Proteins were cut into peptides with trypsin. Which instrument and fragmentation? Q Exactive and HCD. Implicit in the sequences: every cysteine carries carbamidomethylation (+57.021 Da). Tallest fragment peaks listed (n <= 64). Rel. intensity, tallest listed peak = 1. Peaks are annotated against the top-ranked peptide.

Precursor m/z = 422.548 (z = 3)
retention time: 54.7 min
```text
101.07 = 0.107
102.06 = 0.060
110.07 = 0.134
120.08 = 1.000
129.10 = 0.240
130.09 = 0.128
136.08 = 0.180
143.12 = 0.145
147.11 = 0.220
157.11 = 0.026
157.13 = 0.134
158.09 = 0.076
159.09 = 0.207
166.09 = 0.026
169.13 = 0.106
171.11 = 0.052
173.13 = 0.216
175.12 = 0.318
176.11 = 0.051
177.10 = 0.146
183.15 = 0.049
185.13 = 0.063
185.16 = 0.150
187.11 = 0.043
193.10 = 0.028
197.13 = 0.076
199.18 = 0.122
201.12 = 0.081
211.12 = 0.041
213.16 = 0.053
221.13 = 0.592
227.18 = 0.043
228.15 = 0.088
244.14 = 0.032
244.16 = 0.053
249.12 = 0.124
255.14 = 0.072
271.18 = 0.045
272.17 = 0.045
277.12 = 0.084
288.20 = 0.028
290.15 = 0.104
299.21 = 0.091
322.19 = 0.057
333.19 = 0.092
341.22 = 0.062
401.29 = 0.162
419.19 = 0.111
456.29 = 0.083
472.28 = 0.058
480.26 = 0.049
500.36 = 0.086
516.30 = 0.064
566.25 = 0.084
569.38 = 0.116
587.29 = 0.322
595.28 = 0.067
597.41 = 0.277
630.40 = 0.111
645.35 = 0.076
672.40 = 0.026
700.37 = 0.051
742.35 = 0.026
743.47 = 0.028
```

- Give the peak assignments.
  y1 +R 175.12, y2 +N[+0.9840] 290.15, y3 +E 419.19, y4 +F 566.25, b2 +RA 228.15, b5 +PFD 587.29, b6 +L 700.37, y1-H2O 157.11, y1-NH3 158.09, b2-NH3 211.12, imm(E) 102.06, imm(F) 120.08

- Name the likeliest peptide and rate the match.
  RAPFDLFEN[+0.9840]R
P(correct): 99%
Alternatives: none found

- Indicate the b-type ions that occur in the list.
  b2, b5 and b6.

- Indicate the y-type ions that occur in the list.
  y1, y2, y3 and y4.

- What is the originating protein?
  Heat shock protein HSP 90-alpha (HSP90AA1, P07900), residues 346 to 355.